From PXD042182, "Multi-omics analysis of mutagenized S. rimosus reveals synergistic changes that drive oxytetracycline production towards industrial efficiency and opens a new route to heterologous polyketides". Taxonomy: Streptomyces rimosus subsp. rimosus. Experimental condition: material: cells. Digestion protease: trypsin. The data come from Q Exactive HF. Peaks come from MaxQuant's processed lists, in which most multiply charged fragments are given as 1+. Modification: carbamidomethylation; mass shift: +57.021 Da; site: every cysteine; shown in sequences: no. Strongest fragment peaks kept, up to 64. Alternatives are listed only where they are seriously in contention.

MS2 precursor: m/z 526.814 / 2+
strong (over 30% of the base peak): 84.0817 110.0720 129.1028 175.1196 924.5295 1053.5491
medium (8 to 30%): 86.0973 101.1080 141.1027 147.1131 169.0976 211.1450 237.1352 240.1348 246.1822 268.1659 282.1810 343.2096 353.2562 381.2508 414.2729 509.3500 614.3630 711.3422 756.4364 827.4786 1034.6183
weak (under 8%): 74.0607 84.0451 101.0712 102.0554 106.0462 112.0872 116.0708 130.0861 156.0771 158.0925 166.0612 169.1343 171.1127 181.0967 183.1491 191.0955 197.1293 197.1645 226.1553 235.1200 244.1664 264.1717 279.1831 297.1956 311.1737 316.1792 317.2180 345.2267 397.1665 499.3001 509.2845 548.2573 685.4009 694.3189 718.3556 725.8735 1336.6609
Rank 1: KPAAAPQLTR - 99%
Modified residues: none
Intensity explained: 50%
Backbone bonds with an ion: 6 of 9
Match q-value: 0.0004
Source protein: CGNR zinc finger (SRIMR7_00610, A0ABY3YSK3)
Protein positions: 98-107
Order not fixed by the main ion series: P6-T9
Fragment matches: Imm-K-NH3 84.0817 | y9 924.5295 | y1 175.1196 | y8 827.4786 | y5 614.3630 | y7 756.4364 | y6++ 343.2096 | Imm-L/I 86.0973 | a1 101.1080 | internal-PAA 240.1348 | internal-PAAA 311.1737 | y6 685.4009 | y1-NH3 158.0925 | y4-H2O 499.3001 | Imm-R-NH3 112.0872 | Imm-Q 101.0712 | Imm-T 74.0607 | b3-H2O 279.1831 | b2 226.1553 | b3 297.1956 | Imm-Q-NH3 84.0451